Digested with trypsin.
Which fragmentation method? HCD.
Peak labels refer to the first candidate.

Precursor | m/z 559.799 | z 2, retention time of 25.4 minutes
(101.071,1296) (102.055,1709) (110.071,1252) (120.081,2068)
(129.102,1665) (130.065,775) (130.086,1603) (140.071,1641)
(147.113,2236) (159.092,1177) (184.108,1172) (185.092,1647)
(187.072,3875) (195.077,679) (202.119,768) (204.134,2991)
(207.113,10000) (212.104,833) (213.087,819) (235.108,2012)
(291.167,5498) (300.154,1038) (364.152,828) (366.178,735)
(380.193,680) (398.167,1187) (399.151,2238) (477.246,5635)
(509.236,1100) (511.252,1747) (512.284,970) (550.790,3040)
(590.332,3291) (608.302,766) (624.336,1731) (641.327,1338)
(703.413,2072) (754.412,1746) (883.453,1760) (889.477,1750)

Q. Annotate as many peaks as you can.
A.
101.071  a1
102.055  E immonium
129.102  y1-H2O
130.086  y1-NH3
147.113  y1
159.092  W immonium
187.072  int(GE)
202.119  a2
204.134  y2
212.104  b2-H2O
213.087  b2-NH3
291.167  y3
300.154  int(GEI)
398.167  b4-H2O
399.151  b4-NH3
477.246  y4
511.252  b5-H2O
550.790  precursor-H2O²⁺
590.332  y5
624.336  b6-H2O
703.413  y6
889.477  y8

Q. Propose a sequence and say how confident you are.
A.
1. QTGEIIWSGK (0.99)